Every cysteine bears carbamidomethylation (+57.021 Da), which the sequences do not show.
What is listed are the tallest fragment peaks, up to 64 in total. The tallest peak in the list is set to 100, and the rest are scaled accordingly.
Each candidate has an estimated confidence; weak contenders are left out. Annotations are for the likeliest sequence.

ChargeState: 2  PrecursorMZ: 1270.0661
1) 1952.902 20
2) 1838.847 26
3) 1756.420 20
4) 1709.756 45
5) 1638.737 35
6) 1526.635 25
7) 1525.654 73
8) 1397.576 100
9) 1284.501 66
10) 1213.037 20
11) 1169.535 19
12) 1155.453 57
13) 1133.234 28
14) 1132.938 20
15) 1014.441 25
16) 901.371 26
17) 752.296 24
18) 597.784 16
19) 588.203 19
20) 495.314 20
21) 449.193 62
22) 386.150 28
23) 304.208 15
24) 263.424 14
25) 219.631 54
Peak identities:
  1397.576 y12
  1525.654 y13
  1284.501 y11
  449.193 y3
  1155.453 y10
  1638.737 y14
  386.150 internal PCQ
  901.371 b8
  1838.847 y16
  1014.441 b9
  752.296 y6
  588.203 b5
Top candidate: DSPCQLEALKLESCGVTSDNCR
Chance of being right: 90%
Mass error: +1.1 ppm
Cleavages seen: 9 of 21
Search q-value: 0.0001
Source protein: Ribonuclease inhibitor (RNH1, P13489)
Protein's organism: Homo sapiens

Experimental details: The sample derives from Homo sapiens. The sample: material: medulla oblongata; clinical group: normal. Enzymatic digestion was performed using trypsin. Precursors were fragmented using HCD; instrument: Q Exactive HF.